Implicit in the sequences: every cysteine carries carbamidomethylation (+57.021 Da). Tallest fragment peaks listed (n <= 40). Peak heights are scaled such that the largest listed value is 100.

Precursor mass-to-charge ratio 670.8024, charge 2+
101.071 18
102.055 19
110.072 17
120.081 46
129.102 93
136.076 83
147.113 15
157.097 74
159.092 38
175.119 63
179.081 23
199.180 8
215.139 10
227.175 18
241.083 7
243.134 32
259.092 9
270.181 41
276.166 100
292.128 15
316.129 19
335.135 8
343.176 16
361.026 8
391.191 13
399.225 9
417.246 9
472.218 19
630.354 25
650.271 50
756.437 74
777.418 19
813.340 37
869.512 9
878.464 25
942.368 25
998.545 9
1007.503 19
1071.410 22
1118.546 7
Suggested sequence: (+43.01)-LLEEYGSDDTR (99%)
Molecular formula: C55H85N15O24
Calculated mass: 1339.5892 Da
Mass error: +0.8 ppm
Explained intensity: 60%
Species: Homo sapiens
Peak assignments: 276.166 -> y2, 129.102 -> a1, 136.076 -> immonium Y, 157.097 -> b1, 175.119 -> y1, 650.271 -> y6, 270.181 -> b2, 813.340 -> y7, 243.134 -> internal LE, 942.368 -> y8, 1071.410 -> y9, 102.055 -> immonium E, 391.191 -> y3, 215.139 -> internal LE-CO, 399.225 -> b3, 259.092 -> internal EE, 241.083 -> internal EE-H2O

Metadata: Organism: Homo sapiens. Conditions of this sample: material: lung tissue; clinical group: adjacent non-tumor lung; method: label-free LC-MS/MS, Q Exactive, basic reversed-phase fractionation; fraction: bRPLC fraction 11. Peptides were generated by digestion with trypsin. Ion dissociation was performed by HCD.